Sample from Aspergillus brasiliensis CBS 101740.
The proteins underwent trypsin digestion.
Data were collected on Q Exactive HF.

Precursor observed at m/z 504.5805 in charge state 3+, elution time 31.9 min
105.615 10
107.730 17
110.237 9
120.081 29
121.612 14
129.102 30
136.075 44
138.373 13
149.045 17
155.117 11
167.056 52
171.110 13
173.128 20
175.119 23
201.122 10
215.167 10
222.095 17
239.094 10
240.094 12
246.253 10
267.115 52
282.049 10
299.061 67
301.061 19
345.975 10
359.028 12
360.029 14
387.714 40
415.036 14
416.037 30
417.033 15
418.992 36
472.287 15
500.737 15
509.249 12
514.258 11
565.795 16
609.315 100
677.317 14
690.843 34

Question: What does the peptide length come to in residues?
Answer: Peptide length = 12 residues.

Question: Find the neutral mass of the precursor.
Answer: Neutral mass = 3 × (m/z − 1.00728) = 1510.720 Da.

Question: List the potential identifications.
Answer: MYSLQDNIESRR
Estimated probability: 0.99

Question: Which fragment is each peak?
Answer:
136.075	Imm-Y
175.119	y1
267.115	a2
387.714	y6^2+
500.737	y8-NH3^2+
509.249	y8^2+
565.795	y9^2+
609.315	y10^2+
690.843	y11^2+

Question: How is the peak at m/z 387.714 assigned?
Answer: The ion y6^2+ gives the peak at m/z 387.714; it corresponds to the last 6 residues (NIESRR), charge 2+.